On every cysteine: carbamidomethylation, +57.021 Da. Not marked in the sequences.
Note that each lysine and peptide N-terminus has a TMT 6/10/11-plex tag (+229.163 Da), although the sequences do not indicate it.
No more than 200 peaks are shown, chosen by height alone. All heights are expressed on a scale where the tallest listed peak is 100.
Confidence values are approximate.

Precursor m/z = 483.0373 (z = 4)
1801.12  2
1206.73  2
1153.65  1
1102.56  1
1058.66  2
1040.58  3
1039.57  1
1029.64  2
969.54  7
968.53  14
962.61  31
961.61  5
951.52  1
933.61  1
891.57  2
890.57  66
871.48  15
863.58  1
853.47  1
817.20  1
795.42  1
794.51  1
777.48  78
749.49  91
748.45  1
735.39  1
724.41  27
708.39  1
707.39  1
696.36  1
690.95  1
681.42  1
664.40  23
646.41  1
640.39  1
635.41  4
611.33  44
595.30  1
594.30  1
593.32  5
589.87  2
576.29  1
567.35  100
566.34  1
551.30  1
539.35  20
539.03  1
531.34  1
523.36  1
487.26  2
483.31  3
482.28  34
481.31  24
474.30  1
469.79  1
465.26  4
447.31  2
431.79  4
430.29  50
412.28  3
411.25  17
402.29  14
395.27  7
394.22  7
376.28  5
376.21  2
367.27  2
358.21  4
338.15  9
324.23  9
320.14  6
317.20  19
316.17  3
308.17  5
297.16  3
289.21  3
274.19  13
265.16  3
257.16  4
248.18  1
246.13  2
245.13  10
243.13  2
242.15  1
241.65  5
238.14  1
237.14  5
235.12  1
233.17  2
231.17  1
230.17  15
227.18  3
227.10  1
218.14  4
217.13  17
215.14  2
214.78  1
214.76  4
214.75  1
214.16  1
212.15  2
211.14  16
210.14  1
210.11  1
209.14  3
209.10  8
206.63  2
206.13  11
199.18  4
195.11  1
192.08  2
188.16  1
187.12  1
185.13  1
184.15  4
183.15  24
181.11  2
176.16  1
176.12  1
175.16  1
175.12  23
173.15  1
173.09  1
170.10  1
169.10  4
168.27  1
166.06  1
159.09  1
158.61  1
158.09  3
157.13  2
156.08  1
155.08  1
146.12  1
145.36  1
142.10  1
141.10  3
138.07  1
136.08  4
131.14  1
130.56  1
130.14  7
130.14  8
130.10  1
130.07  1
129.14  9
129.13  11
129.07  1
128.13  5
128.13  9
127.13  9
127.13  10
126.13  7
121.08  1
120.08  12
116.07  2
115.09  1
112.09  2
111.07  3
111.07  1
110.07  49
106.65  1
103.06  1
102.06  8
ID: SLHPLLAPFLEAHVR, almost certain, 99%
Formula: C88[13C]4H146N23[15N]O21
Calculated monoisotopic mass: 1928.1199 Da
Precursor mass error: +0.1 ppm
Intensity explained: 87%
Bond coverage: 14 of 14
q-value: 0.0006
Source protein: Sorting nexin-21 (SNX21, Q969T3)
Position in protein: 317-331
Residues whose order the peaks leave open: none
Peak annotations:
ion	m/z
y1	175.12
y2	274.19
y3	411.25
y3++	206.13
y4++	241.65
y5	611.33
y6	724.41
y7	871.48
y8	968.53
y9	1039.57
b1	317.20
b2	430.29
b3	567.35
b4	664.40
b5	777.48
b6	890.57
b7	961.61
b7++	481.31
b8	1058.66
y1-NH3	158.09
y2-NH3	257.16
y3-NH3	394.22
y4-NH3	465.26
y5-H2O	593.32
y5-NH3	594.30
y5-H2O++	297.16
y7-H2O	853.47
b2-H2O	412.28
a1	289.21
a2	402.29
a3	539.35
a5	749.49
a7	933.61
int AP-CO	141.10
int LA-CO	157.13
int AP	169.10
int AH-CO	181.11
int PL-CO	183.15
int LA	185.13
int LL-CO	199.18
int AH	209.10
int HV-CO	209.14
int PL	211.14
int LE-CO	215.14
int PF-CO	217.13
int LL	227.18
int HP	235.12
int HV	237.14
int LE	243.13
int PF	245.13
int AHV	308.17
int APF	316.17
int EAH-H2O	320.14
int PLL	324.23
int EAH	338.15
int PFL	358.21
int PLLA	395.27
int PFLE	487.26
Imm-E	102.06
Imm-H	110.07
Imm-R-NH3	112.09
Imm-F	120.08
intact tag	230.17
tag reporter	126.13
tag reporter	127.13
tag reporter	127.13
tag reporter	128.13
tag reporter	128.13
tag reporter	129.13
tag reporter	129.14
tag reporter	130.14
tag reporter	130.14
tag reporter	131.14
Imm-E isotope	103.06
Imm-H isotope	111.07
Imm-F isotope	121.08
int AP isotope	170.10
y1 isotope	176.12
int PL-CO isotope	184.15
y3++ isotope	206.63
int AH isotope	210.11
int HV-CO isotope	210.14
int PL isotope	212.15
int PF-CO isotope	218.14
intact tag isotope	231.17
int HV isotope	238.14
y4++ isotope	242.15
int PF isotope	246.13
b6 isotope	891.57
y8 isotope	969.54

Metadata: Origin (species): Homo sapiens. Human iPSC-derived alveolar epithelial type 2 cells (iAEC2s) engineered with a doxycycline-inducible oncogenic KRAS G12D cassette were used to model the earliest events of lung adenocarcinoma initiation. Dox-exposed and vehicle-exposed cells were compared by TMT-labelled deep proteomics and phosphoproteomics; all eight samples were pooled in one TMT set, so every run holds both conditions. Recorded for this sample: strain: iPSC line with NKX2-1 GFP and SFTPC tdTomato reporters; material: iPSC-derived alveolar epithelial type 2 cells; genotype: doxycycline-inducible KRAS G12D in AAVS1; extract: whole proteome; tmt mix: doxycycline vs vehicle. The digesting enzyme was trypsin. The mass spectrometer used for acquisition was Q Exactive HF-X. Processing: isotope clusters collapsed and converted to charge 1; other peaks left as measured.